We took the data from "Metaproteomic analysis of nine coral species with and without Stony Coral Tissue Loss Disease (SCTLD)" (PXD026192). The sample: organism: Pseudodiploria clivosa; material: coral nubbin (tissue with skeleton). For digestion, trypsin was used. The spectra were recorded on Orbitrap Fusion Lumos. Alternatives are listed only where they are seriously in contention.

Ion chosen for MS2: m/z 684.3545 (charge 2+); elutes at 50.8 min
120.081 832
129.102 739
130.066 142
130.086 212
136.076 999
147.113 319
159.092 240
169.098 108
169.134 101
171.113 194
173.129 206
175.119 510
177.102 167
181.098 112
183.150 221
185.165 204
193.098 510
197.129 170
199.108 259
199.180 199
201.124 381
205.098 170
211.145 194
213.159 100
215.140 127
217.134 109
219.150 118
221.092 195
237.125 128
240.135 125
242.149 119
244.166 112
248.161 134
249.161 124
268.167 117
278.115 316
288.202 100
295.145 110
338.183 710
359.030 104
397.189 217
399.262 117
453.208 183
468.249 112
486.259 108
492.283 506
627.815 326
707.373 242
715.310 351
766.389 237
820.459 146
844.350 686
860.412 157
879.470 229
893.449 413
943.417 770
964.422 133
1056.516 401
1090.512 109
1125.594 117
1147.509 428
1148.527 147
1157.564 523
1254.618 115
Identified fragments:
* 147.113 = y1
* 248.161 = y2
* 492.283 = y4
* 707.373 = y6
* 893.449 = y7
* 1056.516 = y8
* 1157.564 = y9
* 1254.618 = y10
* 627.815 = y10 2+
* 211.145 = b2
* 129.102 = y1-H2O
* 130.086 = y1-NH3
* 183.150 = a2
* 120.081 = imm F
* 136.076 = imm Y
* 159.092 = imm W
Candidate peptides:
1) LPTYWNTPFTK: near certain
Mods: none
Matched intensity: 38%
Cleavages seen: 8 of 10
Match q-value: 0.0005
Neutral mass: 1366.694 Da
Residues the ladder does not order: N6-T7, P8-F9
Likely also present: GYGFVEFDDYR, 2+, precursor 684.30. Ions: y1 175.119, b2 221.092, b3 278.115, y2 338.183, y3 453.208, y5 715.310, y6 844.350, y7 943.417, y9 1147.509